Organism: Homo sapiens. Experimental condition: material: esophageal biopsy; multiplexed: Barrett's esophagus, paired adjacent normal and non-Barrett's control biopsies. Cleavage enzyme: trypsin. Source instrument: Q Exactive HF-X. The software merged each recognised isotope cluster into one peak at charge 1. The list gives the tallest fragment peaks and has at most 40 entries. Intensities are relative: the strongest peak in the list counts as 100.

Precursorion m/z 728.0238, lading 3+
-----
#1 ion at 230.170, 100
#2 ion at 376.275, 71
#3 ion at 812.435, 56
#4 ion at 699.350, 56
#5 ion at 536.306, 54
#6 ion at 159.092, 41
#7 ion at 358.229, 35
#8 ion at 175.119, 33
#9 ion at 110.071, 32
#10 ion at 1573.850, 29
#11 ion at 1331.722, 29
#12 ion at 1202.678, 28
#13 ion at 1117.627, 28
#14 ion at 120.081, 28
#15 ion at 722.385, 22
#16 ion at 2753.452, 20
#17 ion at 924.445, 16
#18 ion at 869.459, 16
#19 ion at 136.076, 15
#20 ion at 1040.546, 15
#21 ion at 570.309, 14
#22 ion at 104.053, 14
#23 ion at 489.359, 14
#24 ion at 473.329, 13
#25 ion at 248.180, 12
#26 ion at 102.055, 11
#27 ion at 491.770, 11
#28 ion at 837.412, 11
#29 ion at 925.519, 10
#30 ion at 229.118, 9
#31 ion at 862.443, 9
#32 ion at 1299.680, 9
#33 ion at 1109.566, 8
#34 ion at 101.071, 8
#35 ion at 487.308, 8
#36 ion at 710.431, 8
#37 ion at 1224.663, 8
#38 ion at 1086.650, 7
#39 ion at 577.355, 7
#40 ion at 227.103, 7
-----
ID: [TMT6plex]-QPDELLDSMSDWC[Carbamidomethyl]K[TMT6plex] 0.99
Chemical formula: C88[13C]8H150N20[15N]2O31S2; Precursor error: +0.4 ppm; Intensity explained: 60%; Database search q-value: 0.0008; Protein: Oligoribonuclease, mitochondrial (REXO2, Q9Y3B8); Location: 85-98; Organism: Homo sapiens; Residues the ladder does not order: P2-D3, S8-M9
Explained peaks:
-----
#1 ion at 230.170, 100 (tag ion)
#2 ion at 376.275, 71 (y1)
#3 ion at 812.435, 56 (b5)
#4 ion at 699.350, 56 (b4)
#5 ion at 536.306, 54 (y2)
#6 ion at 159.092, 41 (imm W)
#7 ion at 358.229, 35 (b1)
#8 ion at 175.119, 33 (none)
#9 ion at 110.071, 32 (none)
#10 ion at 1573.850, 29 (none)
#11 ion at 1331.722, 29 (none)
#12 ion at 1202.678, 28 (none)
#13 ion at 1117.627, 28 (none)
#14 ion at 120.081, 28 (none)
#15 ion at 722.385, 22 (y3)
#16 ion at 2753.452, 20 (none)
#17 ion at 924.445, 16 (y5)
#18 ion at 869.459, 16 (none)
#19 ion at 136.076, 15 (none)
#20 ion at 1040.546, 15 (b7)
#21 ion at 570.309, 14 (b3)
#22 ion at 104.053, 14 (imm M)
#23 ion at 489.359, 14 (none)
#24 ion at 473.329, 13 (none)
#25 ion at 248.180, 12 (none)
#26 ion at 102.055, 11 (imm E)
#27 ion at 491.770, 11 (none)
#28 ion at 837.412, 11 (y4)
#29 ion at 925.519, 10 (b6)
#30 ion at 229.118, 9 (internal LD)
#31 ion at 862.443, 9 (none)
#32 ion at 1299.680, 9 (none)
#33 ion at 1109.566, 8 (b8-H2O)
#34 ion at 101.071, 8 (imm Q)
#35 ion at 487.308, 8 (none)
#36 ion at 710.431, 8 (none)
#37 ion at 1224.663, 8 (none)
#38 ion at 1086.650, 7 (none)
#39 ion at 577.355, 7 (none)
#40 ion at 227.103, 7 (none)
-----